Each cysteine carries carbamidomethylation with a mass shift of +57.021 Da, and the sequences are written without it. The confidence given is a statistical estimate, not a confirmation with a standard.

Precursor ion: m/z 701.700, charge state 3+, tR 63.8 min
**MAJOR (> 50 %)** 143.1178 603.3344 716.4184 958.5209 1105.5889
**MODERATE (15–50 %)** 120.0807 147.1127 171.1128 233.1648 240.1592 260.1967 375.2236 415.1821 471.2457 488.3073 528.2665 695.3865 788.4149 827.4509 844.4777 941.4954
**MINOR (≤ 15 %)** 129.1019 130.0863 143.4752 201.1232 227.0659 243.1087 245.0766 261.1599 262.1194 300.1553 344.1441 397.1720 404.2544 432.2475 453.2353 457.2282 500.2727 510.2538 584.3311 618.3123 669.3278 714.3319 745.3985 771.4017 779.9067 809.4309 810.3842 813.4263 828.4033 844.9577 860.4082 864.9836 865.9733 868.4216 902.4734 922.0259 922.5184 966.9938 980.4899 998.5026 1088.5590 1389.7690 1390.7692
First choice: KGIEDLGEK(fo)FNQLDLDLK
How sure: 0.80
Alternative assignments: K(fo)GIEDLGEKFNQLDLDLK (0.05)
Taxon: Caenorhabditis elegans
Identified fragments (first sequence): {"120.0807": "immonium F", "129.1019": "y1-H2O+", "130.0863": "y1-NH3+", "143.1178": "internal GI-CO", "147.1127": "y1+", "171.1128": "internal GI", "227.0659": "internal ED-H2O", "243.1087": "internal NQ", "245.0766": "internal ED", "260.1967": "y2+", "262.1194": "internal FN", "300.1553": "internal GIE", "344.1441": "internal DLD", "375.2236": "y3+", "415.1821": "internal GIED", "457.2282": "internal LDLD", "471.2457": "y8-NH3++", "488.3073": "y4+", "603.3344": "y5+", "716.4184": "y6+", "827.4509": "y7-NH3+", "844.4777": "y7+", "941.4954": "y8-NH3+", "958.5209": "y8+", "1088.5590": "y9-NH3+", "1105.5889": "y9+"}

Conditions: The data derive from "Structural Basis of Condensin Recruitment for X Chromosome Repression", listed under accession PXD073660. The sample under study is from Caenorhabditis elegans. Sample details: treatment: BS3 cross-linking; dose: 0.5 mM BS3; extract: in-gel trypsin digest of cross-linked bands. Digestion of the proteins employed trypsin. Acquisition was done on Orbitrap Ascend.